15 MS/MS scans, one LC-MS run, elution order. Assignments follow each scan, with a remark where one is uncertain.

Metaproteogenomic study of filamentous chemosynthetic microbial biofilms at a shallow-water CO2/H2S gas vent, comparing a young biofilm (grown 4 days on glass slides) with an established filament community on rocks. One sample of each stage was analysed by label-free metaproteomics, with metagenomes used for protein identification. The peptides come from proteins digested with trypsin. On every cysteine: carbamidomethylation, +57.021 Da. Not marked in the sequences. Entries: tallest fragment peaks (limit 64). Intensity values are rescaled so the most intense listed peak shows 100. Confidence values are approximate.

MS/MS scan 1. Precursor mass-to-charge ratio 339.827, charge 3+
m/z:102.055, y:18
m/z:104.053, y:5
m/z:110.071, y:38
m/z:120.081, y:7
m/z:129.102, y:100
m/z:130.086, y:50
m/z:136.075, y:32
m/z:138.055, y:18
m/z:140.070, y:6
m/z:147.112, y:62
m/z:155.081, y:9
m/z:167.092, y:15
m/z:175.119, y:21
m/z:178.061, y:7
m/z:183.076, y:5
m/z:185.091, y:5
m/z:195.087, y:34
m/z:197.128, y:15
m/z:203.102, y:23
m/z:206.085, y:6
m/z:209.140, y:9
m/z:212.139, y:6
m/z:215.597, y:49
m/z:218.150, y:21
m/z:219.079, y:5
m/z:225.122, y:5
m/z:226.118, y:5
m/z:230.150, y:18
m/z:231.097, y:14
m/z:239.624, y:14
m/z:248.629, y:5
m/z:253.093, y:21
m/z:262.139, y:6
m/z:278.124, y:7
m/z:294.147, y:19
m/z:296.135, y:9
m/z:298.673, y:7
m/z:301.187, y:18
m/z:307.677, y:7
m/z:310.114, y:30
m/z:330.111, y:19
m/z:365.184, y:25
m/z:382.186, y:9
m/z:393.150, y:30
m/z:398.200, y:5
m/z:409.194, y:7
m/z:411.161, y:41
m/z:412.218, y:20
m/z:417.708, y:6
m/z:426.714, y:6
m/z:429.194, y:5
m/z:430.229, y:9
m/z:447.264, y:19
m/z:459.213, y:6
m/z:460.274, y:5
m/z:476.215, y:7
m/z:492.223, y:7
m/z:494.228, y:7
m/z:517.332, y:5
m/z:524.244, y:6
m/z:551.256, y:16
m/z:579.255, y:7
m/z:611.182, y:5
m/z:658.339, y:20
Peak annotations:
- y(1), 147.11
- y(2), 294.15
- y(3), 365.18
- y(4), 494.23
- b(3), 296.14
- b(4), 411.16
- b(4)++, 206.09
- b(5), 524.24
- y(1)-H2O, 129.10
- y(1)-NH3, 130.09
- y(2)-CH4SO, 230.15
- y(3)-CH4SO, 301.19
- y(4)-CH4SO, 430.23
- y(4)-H2O, 476.22
- y(6)-CH4SO, 658.34
- b(3)-H2O, 278.12
- b(4)-H2O, 393.15
- internal GHD, 310.11
- internal DIEA, 429.19
- imm(E), 102.06
- imm(M), 104.05
- imm(H), 110.07
Proposed sequence: TGHDIEAM(+15.99)K
Conf.: 0.99
Molecular formula: C41H68N12O16S; Explained intensity: 51%; Observed mass: 1016.459 Da; Order not fixed by the main ion series: T1-H3

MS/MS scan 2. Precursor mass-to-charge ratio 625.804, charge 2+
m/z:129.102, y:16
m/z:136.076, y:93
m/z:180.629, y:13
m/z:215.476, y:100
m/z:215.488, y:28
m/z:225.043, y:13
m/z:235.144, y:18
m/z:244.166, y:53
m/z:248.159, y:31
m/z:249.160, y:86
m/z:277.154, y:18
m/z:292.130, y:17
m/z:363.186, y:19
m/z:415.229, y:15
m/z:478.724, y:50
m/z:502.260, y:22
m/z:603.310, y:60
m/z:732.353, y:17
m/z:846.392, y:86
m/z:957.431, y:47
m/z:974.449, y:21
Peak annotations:
- y(2), 244.17
- y(4), 415.23
- y(5), 502.26
- y(6), 603.31
- y(7), 732.35
- y(8), 846.39
- y(9), 974.45
- b(2), 277.15
- y(1)-H2O, 129.10
- y(9)-NH3, 957.43
- y(9)-H2O++, 478.72
- a(2), 249.16
- internal YQ, 292.13
- imm(Y), 136.08
Proposed sequence: IYQNETSGNPK
Conf.: 0.99
Molecular formula: C53H83N15O20; Explained intensity: 73%; Observed mass: 1249.593 Da; Order not fixed by the main ion series: I1-Y2, G8-N9, P10-K11

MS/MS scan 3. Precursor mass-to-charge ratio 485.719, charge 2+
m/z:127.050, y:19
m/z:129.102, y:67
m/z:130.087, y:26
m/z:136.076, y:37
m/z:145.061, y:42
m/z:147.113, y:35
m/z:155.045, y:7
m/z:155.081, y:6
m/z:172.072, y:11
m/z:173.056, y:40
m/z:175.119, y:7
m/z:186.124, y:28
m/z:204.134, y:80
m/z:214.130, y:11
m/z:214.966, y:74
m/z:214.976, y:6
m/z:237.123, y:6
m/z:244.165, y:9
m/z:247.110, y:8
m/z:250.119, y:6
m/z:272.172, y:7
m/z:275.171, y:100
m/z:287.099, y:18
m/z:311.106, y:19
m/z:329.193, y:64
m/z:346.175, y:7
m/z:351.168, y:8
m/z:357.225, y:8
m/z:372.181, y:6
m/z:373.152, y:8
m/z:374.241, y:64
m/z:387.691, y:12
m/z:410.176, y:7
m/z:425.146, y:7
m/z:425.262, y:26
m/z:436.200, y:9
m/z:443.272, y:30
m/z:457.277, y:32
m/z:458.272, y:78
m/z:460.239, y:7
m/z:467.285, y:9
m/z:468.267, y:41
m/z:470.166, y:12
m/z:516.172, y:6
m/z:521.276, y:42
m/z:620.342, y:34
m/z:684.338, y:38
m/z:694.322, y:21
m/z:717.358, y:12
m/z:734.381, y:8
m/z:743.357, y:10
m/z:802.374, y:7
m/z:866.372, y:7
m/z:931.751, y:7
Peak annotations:
- y(1), 147.11
- y(2), 204.13
- y(3), 275.17
- y(4), 374.24
- y(5), 521.28
- y(6), 684.34
- b(2), 173.06
- b(3), 287.10
- y(1)-H2O, 129.10
- y(1)-NH3, 130.09
- y(2)-H2O, 186.12
- y(5)-CH4SO, 457.28
- y(6)-CH4SO, 620.34
- y(7)-CH4SO, 734.38
- b(2)-H2O, 155.05
- a(2), 145.06
- internal GN, 172.07
- internal M(+15.99)V, 247.11
- internal YM(+15.99), 311.11
- internal YM(+15.99)V, 410.18
- internal NYM(+15.99), 425.15
- imm(Y), 136.08
Proposed sequence: DGNYM(+15.99)VAGK
Conf.: 0.99
Molecular formula: C40H63N11O15S; Explained intensity: 58%; Observed mass: 969.423 Da; Order not fixed by the main ion series: D1-G2

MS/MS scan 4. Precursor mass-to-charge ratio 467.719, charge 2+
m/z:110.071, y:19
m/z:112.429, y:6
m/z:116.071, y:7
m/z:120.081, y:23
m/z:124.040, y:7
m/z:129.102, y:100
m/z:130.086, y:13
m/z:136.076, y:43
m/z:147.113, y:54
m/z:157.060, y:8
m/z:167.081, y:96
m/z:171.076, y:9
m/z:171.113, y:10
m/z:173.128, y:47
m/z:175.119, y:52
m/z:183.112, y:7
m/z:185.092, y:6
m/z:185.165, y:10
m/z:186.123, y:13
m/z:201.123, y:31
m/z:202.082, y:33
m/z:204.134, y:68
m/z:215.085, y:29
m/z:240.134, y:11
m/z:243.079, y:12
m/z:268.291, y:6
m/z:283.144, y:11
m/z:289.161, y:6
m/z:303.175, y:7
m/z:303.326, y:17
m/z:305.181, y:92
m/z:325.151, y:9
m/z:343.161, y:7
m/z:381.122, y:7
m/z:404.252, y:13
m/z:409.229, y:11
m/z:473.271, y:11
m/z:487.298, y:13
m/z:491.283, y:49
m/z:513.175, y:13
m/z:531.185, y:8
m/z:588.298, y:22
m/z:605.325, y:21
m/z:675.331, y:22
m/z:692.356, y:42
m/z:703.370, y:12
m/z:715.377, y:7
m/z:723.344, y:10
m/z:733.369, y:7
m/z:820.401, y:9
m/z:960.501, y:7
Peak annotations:
- y(1), 147.11
- y(2), 204.13
- y(3), 305.18
- y(4), 404.25
- y(5), 491.28
- y(6), 605.33
- y(7), 692.36
- b(2), 243.08
- b(5), 531.19
- y(1)-H2O, 129.10
- y(1)-NH3, 130.09
- y(2)-H2O, 186.12
- y(5)-H2O, 473.27
- y(6)-NH3, 588.30
- y(7)-NH3, 675.33
- b(5)-H2O, 513.18
- a(2), 215.09
- internal VT-CO, 173.13
- internal VT-H2O, 183.11
- internal VT, 201.12
- internal SN, 202.08
Proposed sequence: (-17.03)-QMSNSVTGK
Conf.: 0.99
Molecular formula: C37H63N11O15S; Explained intensity: 61%; Observed mass: 933.423 Da; Order not fixed by the main ion series: Q1-M2

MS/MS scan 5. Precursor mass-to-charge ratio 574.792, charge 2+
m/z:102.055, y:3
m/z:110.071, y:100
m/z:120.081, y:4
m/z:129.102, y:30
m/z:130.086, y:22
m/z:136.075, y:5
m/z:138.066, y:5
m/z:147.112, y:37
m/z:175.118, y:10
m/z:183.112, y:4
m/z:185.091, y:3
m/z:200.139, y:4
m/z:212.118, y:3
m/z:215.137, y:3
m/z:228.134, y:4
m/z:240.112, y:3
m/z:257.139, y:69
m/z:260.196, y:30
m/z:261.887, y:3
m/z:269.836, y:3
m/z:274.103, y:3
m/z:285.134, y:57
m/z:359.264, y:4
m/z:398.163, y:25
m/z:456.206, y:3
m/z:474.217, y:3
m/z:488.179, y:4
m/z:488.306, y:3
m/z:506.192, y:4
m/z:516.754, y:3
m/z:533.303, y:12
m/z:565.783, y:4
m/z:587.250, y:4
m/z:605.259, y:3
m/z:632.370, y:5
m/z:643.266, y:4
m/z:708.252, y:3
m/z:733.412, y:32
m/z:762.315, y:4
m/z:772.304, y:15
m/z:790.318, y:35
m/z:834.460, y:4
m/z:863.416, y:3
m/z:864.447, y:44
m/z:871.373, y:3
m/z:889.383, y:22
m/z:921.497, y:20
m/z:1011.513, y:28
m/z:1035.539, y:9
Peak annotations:
- y(1), 147.11
- y(2), 260.20
- y(3), 359.26
- y(4), 488.31
- y(7), 733.41
- y(8), 864.45
- y(9), 1011.51
- b(2), 285.13
- b(7), 790.32
- b(8), 889.38
- y(1)-H2O, 129.10
- y(1)-NH3, 130.09
- b(3)-H2O, 398.16
- b(6)-H2O, 643.27
- b(7)-H2O, 772.30
- b(8)-H2O, 871.37
- a(2), 257.14
- precursor-H2O++, 565.78
- internal GSE, 274.10
- imm(E), 102.06
- imm(H), 110.07
- imm(F), 120.08
Proposed sequence: HFMTGSEVLK
Conf.: 0.99
Molecular formula: C51H81N13O15S; Explained intensity: 81%; Observed mass: 1147.569 Da; Order not fixed by the main ion series: T4-S6

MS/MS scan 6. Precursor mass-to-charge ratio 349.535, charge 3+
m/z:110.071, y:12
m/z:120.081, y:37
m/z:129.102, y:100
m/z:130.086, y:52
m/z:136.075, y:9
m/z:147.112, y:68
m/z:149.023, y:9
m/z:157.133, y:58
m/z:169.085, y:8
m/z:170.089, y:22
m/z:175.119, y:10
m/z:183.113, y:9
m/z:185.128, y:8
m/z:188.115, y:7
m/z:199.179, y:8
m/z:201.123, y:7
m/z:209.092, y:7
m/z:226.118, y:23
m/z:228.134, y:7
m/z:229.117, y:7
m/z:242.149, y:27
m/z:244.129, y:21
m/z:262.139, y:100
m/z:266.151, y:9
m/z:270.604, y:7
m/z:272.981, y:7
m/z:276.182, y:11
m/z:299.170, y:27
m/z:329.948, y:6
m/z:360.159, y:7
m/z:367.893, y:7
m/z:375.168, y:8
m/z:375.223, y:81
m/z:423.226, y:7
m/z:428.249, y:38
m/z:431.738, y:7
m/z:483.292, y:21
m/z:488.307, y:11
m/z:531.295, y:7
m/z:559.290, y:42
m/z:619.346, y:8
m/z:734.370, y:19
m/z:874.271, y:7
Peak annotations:
- y(1), 147.11
- y(2), 262.14
- y(3), 375.22
- y(3)++, 188.12
- y(4), 488.31
- y(5), 619.35
- y(6), 734.37
- y(7)++, 431.74
- b(2), 185.13
- b(4), 428.25
- b(5), 559.29
- y(1)-H2O, 129.10
- y(1)-NH3, 130.09
- y(2)-H2O, 244.13
- y(7)-NH3++, 423.23
- a(2), 157.13
- a(5), 531.30
- internal ID-CO, 201.12
- internal ID, 229.12
- internal DMI, 360.16
- internal KDM, 375.17
Proposed sequence: AIKDMIIDK
Conf.: 0.99
Molecular formula: C46H83N11O14S; Explained intensity: 70%; Observed mass: 1045.583 Da; Order not fixed by the main ion series: A1-I2

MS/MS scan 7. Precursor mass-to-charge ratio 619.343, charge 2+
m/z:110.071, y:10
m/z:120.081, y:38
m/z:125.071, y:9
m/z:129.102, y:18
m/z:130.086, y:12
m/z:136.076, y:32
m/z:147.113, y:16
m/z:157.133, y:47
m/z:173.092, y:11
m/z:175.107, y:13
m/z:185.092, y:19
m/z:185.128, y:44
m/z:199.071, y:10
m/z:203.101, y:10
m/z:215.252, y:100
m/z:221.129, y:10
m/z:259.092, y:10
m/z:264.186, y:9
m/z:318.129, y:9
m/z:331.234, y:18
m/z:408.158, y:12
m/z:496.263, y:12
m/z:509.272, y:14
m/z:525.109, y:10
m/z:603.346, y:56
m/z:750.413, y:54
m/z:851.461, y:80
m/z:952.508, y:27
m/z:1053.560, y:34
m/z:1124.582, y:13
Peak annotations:
- y(1), 147.11
- y(3), 331.23
- y(6), 603.35
- y(7), 750.41
- y(8), 851.46
- y(9), 952.51
- y(10), 1053.56
- b(2), 185.13
- y(1)-H2O, 129.10
- y(1)-NH3, 130.09
- a(2), 157.13
- internal AT, 173.09
- internal TT-CO, 175.11
- internal TT-H2O, 185.09
- internal TT, 203.10
- imm(F), 120.08
Proposed sequence: LATTTFSNAALK
Conf.: 0.99
Molecular formula: C55H92N14O18; Explained intensity: 66%; Observed mass: 1236.671 Da; Order not fixed by the main ion series: L1-A2, S7-A9, A10-L11

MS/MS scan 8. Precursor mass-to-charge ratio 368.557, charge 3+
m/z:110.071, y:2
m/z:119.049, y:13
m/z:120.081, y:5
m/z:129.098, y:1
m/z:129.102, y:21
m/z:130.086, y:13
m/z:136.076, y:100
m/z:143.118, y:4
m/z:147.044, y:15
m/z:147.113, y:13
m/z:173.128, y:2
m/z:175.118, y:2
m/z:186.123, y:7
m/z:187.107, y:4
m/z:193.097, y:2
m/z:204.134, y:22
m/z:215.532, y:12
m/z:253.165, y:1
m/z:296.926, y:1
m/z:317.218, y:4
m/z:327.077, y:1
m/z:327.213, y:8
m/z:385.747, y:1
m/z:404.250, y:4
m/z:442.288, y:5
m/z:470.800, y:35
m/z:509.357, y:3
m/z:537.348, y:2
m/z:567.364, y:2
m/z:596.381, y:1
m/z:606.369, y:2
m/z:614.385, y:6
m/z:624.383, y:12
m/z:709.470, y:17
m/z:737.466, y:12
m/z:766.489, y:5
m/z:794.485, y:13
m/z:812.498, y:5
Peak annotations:
- y(1), 147.11
- y(2), 204.13
- y(3), 317.22
- y(4), 404.25
- y(6), 614.39
- y(7)++, 385.75
- y(8)++, 442.29
- y(9)++, 470.80
- y(1)-H2O, 129.10
- y(1)-NH3, 130.09
- y(2)-H2O, 186.12
- y(2)-NH3, 187.11
- y(6)-H2O, 596.38
- a(2), 193.10
- internal GIR, 327.21
- imm(Y), 136.08
Proposed sequence: YGIRPLSLGK
Conf.: 0.99
Molecular formula: C51H86N14O13; Explained intensity: 65%; Observed mass: 1102.649 Da; Order not fixed by the main ion series: P5-L6

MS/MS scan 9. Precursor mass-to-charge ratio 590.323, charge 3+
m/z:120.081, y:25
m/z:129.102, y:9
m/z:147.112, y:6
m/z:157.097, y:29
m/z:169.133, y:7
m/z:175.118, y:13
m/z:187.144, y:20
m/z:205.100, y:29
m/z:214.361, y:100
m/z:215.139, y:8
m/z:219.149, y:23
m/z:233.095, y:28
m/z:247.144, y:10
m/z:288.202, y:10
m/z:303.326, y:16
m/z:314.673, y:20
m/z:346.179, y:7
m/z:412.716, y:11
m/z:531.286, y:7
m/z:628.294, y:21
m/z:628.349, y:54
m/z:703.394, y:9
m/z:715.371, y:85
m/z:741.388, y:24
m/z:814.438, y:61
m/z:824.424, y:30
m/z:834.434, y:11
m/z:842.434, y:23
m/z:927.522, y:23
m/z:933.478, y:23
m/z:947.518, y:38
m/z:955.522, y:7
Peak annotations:
- y(1), 175.12
- y(2), 288.20
- y(4), 531.29
- y(5)++, 314.67
- y(6), 715.37
- y(7), 814.44
- y(8), 927.52
- b(8), 741.39
- b(9), 842.43
- b(10), 955.52
- b(9)-H2O, 824.42
- b(9)-H2O++, 412.72
- internal IT-CO, 187.14
- internal IT, 215.14
Proposed sequence: AGNKGEAITLVSPNELR
Conf.: 0.99
Molecular formula: C75H129N23O26; Explained intensity: 44%; Observed mass: 1767.947 Da; Order not fixed by the main ion series: A1-I8, N14-E15

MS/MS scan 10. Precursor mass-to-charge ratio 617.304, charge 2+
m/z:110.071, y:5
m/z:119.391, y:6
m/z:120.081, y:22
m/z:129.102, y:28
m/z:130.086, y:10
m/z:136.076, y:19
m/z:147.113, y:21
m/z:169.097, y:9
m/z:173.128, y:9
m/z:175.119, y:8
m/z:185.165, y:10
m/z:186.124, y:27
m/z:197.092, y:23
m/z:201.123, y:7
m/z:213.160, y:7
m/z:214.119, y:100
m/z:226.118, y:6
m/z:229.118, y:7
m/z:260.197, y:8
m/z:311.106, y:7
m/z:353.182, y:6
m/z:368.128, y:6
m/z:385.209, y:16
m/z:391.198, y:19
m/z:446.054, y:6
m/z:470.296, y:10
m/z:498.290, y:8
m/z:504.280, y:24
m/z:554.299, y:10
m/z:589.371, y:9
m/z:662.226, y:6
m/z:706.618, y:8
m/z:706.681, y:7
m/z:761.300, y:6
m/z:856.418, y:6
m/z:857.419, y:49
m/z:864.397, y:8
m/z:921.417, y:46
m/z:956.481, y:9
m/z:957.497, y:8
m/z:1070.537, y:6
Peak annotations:
- y(1), 147.11
- y(2), 260.20
- y(4), 554.30
- y(6), 864.40
- y(7), 921.42
- b(2), 214.12
- y(1)-H2O, 129.10
- y(1)-NH3, 130.09
- y(7)-CH4SO, 857.42
- y(9)-CH4SO, 1070.54
- b(2)-NH3, 197.09
- b(4)-NH3, 353.18
- a(2), 186.12
- internal YM(+15.99), 311.11
- internal GYM(+15.99), 368.13
- imm(Y), 136.08
Proposed sequence: VNVGYM(+15.99)YMLK
Conf.: 0.50
Other contenders: VNVGYM(+15.99)YMIK, probability 0.50
The I/L forms fit the peaks equally well.
Observed mass: 1232.593 Da

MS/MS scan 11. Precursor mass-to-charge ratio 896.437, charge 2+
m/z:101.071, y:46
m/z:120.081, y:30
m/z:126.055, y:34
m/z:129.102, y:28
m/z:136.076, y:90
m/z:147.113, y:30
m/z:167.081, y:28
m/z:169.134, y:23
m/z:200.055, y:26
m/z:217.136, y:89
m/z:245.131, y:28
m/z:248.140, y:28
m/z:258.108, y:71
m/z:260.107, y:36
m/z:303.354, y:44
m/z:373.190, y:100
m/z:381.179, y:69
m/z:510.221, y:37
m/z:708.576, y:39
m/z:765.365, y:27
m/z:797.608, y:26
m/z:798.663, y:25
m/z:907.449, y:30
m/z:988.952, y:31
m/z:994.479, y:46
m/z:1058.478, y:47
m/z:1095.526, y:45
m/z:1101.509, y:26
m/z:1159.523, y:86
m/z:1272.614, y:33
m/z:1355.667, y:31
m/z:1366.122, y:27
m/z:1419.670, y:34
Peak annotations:
- y(1), 147.11
- y(3), 381.18
- y(4), 510.22
- y(9), 1058.48
- y(10), 1159.52
- y(11), 1272.61
- y(12), 1419.67
- b(2), 245.13
- b(3), 373.19
- y(1)-H2O, 129.10
- y(8)-CH4SO, 907.45
- y(9)-CH4SO, 994.48
- y(10)-CH4SO, 1095.53
- y(13)-H2O++, 765.37
- a(2), 217.14
- internal MQ, 260.11
- imm(Q), 101.07
- imm(F), 120.08
- imm(Y), 136.08
Proposed sequence: LMQFLTSNAYIESM(+15.99)K
Conf.: 0.99
Molecular formula: C79H126N18O25S2; Explained intensity: 67%; Observed mass: 1790.859 Da; Order not fixed by the main ion series: L1-M2, S7-I11, S13-M14

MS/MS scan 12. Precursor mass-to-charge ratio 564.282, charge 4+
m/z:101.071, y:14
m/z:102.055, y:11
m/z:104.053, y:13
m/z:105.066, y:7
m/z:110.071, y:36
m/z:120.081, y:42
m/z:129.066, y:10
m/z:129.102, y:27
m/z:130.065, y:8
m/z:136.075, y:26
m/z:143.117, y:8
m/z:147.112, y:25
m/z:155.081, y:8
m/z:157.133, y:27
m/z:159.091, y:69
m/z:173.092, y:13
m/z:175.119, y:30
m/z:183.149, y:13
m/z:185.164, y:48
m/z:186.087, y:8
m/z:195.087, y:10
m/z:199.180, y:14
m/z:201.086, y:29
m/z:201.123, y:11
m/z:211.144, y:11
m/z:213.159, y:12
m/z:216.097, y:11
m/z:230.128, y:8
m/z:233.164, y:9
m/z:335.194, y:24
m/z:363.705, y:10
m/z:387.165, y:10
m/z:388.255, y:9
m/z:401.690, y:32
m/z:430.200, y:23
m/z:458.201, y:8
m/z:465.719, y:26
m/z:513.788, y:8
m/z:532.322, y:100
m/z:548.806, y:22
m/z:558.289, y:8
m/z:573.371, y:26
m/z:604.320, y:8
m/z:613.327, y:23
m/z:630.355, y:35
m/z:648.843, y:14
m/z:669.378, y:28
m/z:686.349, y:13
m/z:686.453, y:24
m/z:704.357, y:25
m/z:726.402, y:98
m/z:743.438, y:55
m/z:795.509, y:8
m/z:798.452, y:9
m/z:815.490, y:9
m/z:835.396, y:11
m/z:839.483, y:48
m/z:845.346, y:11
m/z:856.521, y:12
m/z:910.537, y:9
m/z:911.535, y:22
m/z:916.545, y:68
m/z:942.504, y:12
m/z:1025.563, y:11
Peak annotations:
- y(1), 175.12
- y(4), 532.32
- y(5), 669.38
- y(5)++, 335.19
- y(6), 726.40
- y(6)++, 363.71
- y(7), 839.48
- y(8), 1025.56
- y(9)++, 548.81
- y(10)++, 613.33
- y(11)++, 648.84
- b(2), 129.07
- b(9), 845.35
- y(10)-H2O++, 604.32
- a(2), 101.07
- internal GP, 155.08
- internal AE-CO, 173.09
- internal PI-CO, 183.15
- internal GH, 195.09
- internal AE, 201.09
- internal PI, 211.14
- internal EAW, 387.17
- internal AEAW, 458.20
- imm(E), 102.06
- imm(M), 104.05
- imm(H), 110.07
- imm(F), 120.08
- imm(W), 159.09
Proposed sequence: AGPM(+15.99)DKGDGIAEAWLGHPIFR
Conf.: 0.99
Molecular formula: C101H152N28O29S; Explained intensity: 51%; Observed mass: 2253.099 Da; Order not fixed by the main ion series: A1-G2, P3-G9, P18-F20

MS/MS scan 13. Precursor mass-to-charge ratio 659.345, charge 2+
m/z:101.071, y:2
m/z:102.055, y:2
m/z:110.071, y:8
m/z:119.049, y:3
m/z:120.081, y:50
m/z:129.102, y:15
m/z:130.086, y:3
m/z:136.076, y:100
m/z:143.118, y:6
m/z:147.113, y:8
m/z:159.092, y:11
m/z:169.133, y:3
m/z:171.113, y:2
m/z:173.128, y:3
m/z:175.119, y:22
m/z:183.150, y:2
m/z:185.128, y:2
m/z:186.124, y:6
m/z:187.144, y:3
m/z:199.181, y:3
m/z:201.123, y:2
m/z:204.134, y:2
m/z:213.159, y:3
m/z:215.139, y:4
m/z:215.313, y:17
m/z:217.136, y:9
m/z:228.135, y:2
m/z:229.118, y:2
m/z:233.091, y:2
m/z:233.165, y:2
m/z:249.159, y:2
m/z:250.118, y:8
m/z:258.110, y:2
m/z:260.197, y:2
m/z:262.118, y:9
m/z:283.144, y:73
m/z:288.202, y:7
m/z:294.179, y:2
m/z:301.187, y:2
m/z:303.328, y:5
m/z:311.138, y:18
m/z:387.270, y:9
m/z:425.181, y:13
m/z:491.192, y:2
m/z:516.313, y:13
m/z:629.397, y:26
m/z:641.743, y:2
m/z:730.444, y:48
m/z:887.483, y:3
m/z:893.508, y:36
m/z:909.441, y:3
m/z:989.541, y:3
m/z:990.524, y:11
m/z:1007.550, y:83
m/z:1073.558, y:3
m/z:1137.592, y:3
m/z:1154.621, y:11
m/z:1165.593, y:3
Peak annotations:
- y(1), 175.12
- y(2), 288.20
- y(3), 387.27
- y(4), 516.31
- y(5), 629.40
- y(6), 730.44
- y(7), 893.51
- y(8), 1007.55
- y(9), 1154.62
- b(2), 311.14
- b(3), 425.18
- y(8)-H2O, 989.54
- y(8)-NH3, 990.52
- y(9)-NH3, 1137.59
- a(2), 283.14
- internal TL-CO, 187.14
- internal EV-CO, 201.12
- internal VI, 213.16
- internal TL, 215.14
- internal EV, 229.12
- internal FN, 262.12
- imm(E), 102.06
- imm(F), 120.08
- imm(Y), 136.08
Proposed sequence: YFNYTLEVIR
Conf.: 0.99
Molecular formula: C63H92N14O17; Explained intensity: 78%; Observed mass: 1316.675 Da; Order not fixed by the main ion series: none

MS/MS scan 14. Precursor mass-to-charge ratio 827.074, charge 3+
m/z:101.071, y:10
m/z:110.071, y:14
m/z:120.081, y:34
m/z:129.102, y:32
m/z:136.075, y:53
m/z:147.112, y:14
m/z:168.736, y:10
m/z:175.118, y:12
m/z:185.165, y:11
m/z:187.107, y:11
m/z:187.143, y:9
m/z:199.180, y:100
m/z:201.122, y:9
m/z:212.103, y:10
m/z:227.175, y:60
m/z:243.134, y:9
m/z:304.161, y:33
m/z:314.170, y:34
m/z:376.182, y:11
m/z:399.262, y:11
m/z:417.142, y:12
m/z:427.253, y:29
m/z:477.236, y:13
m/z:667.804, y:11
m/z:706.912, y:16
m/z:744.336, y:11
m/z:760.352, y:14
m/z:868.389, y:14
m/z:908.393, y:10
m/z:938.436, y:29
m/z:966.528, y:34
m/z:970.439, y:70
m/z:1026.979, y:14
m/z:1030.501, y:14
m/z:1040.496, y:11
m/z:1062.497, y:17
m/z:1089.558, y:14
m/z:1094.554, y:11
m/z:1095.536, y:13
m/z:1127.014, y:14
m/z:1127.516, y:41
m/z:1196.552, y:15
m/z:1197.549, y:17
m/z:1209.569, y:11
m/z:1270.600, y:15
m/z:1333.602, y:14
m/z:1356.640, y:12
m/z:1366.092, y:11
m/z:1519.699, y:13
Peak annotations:
- y(1), 147.11
- y(4), 376.18
- y(12), 1196.55
- y(13), 1333.60
- y(15), 1519.70
- y(15)++, 760.35
- y(17)++, 868.39
- y(19)++, 970.44
- y(20)++, 1026.98
- y(21)++, 1062.50
- y(22)++, 1127.01
- b(2), 227.18
- b(4), 427.25
- y(1)-H2O, 129.10
- y(19)-CH4SO++, 938.44
- y(21)-CH4SO++, 1030.50
- a(2), 199.18
- a(4), 399.26
- internal SV, 187.11
- internal SL, 201.12
- internal LE, 243.13
- internal LEA, 314.17
- imm(H), 110.07
- imm(F), 120.08
- y(12) 13C, 1197.55
Proposed sequence: LLEALGFESSVHGDLM(+15.99)SSLTGGDK
Conf.: 0.90
Molecular formula: C106H171N27O39S; Explained intensity: 61%; Observed mass: 2478.200 Da; Order not fixed by the main ion series: G6-F7, E8-S9, S10-V11, G13-T20, G21-D23

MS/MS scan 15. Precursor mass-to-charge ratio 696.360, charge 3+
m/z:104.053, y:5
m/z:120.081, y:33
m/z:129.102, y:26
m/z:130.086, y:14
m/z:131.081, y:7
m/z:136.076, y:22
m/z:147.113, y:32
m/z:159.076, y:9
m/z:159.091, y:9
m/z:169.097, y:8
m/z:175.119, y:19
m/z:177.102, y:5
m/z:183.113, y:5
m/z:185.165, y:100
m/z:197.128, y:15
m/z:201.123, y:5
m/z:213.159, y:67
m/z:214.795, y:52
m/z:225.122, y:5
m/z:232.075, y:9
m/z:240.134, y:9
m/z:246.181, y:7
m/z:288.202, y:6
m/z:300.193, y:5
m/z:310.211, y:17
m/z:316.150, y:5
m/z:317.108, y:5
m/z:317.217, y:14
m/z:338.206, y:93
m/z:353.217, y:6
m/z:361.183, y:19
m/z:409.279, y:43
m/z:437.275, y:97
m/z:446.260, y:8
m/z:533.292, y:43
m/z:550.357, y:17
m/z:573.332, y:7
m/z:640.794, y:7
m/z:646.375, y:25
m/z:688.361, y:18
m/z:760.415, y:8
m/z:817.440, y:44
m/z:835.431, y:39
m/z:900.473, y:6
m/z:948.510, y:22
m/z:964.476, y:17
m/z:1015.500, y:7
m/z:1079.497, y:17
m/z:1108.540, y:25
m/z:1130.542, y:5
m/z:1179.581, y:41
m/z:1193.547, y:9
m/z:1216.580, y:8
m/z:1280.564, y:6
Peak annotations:
- y(1), 147.11
- y(2), 246.18
- y(3), 317.22
- y(4), 446.26
- y(5), 533.29
- y(6), 646.38
- y(7), 760.42
- y(8), 817.44
- y(9), 964.48
- y(10), 1079.50
- y(11), 1193.55
- y(12), 1280.56
- y(12)++, 640.79
- b(2), 225.12
- b(3), 338.21
- b(4), 437.28
- b(5), 550.36
- y(1)-H2O, 129.10
- y(1)-NH3, 130.09
- y(3)-NH3, 300.19
- y(9)-CH4SO, 900.47
- y(10)-CH4SO, 1015.50
- y(12)-CH4SO, 1216.58
- a(2), 197.13
- a(3), 310.21
- a(4), 409.28
- internal SA-CO, 131.08
- internal SA, 159.08
- internal IS-H2O, 183.11
- internal IV-CO, 185.17
- internal IS, 201.12
- internal IV, 213.16
- internal SND, 317.11
- imm(M), 104.05
Proposed sequence: (-17.03)-QIIVIVSASNDM(+15.99)GNISEAVK
Conf.: 0.99
Molecular formula: C89H151N23O32S; Explained intensity: 69%; Observed mass: 2086.058 Da; Order not fixed by the main ion series: Q1-I2, V6-A8